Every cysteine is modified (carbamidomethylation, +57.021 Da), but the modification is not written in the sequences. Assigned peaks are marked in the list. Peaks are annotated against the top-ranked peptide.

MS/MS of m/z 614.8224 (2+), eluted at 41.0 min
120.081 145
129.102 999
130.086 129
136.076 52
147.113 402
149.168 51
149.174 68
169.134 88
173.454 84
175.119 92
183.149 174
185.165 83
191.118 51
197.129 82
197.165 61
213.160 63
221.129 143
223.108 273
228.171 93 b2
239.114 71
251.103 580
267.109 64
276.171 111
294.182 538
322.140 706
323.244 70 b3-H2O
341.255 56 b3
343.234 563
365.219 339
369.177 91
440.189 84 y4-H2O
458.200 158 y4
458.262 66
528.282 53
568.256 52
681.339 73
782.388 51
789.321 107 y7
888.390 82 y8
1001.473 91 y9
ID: KVIVAMEHTSN 85%
Bond coverage: 4 of 10 | From protein: 3-oxoacid CoA-transferase, B subunit (dxnH2, D5RCS1) | Position in protein: 141-151 | Species: Fusobacterium nucleatum | Neutral mass: 1227.630 Da

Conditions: Taxon: Fusobacterium nucleatum subsp. nucleatum ATCC 23726. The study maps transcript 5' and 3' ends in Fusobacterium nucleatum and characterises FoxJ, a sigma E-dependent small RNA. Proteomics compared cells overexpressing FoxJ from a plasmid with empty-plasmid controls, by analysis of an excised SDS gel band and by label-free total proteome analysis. Sample conditions: strain: ATCC 23726; material: cells; genome: NZ_CP028109.1. The digestion used trypsin. Instrument: Orbitrap Fusion, HCD.